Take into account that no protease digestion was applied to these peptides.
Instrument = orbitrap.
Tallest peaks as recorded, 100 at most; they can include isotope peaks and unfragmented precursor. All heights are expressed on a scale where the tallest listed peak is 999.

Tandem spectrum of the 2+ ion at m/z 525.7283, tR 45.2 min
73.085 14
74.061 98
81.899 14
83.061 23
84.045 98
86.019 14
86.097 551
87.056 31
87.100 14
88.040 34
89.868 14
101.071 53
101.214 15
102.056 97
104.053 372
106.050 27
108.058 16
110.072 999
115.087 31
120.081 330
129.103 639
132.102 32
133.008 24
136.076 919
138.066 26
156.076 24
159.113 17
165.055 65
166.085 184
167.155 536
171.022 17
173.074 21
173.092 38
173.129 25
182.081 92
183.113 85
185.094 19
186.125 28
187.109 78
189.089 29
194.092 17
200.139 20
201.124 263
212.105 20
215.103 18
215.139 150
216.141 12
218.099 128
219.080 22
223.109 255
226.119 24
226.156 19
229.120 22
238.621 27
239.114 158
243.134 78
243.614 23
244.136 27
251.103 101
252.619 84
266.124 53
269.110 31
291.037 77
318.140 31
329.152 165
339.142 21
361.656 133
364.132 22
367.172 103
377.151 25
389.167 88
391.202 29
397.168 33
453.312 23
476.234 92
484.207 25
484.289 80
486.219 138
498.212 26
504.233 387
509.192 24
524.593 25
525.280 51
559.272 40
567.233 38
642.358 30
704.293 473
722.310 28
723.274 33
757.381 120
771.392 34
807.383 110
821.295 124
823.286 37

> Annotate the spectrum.
166.085: y1; 329.152: y2; 239.114: b2; 367.172: b4; 504.233: b5; 252.619: b5++; 318.140: b6++; 722.310: b7; 361.656: b7++; 486.219: b5-H2O; 243.614: b5-H2O++; 704.293: b7-H2O; 476.234: a5; 173.092: int. TA; 219.080: int. MS; 223.109: int. SY-CO; 251.103: int. SY; 266.124: int. AGH; 397.168: int. AGHM; 74.061: T immonium; 104.053: M immonium; 110.072: H immonium; 120.081: F immonium; 136.076: Y immonium

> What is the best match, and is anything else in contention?
HTAGHMSYF - 0.95

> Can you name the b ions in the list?
b2, b4, b5, b6 and b7.

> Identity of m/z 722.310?
m/z 722.310, ion b7, the first 7 residues (HTAGHMS), charge 1+.

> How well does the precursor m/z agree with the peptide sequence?
Theoretical m/z = 525.7267, thus error = +3.0 ppm.

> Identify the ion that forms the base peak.
The m/z 110.072 peak is H immonium, meaning the immonium ion of histidine.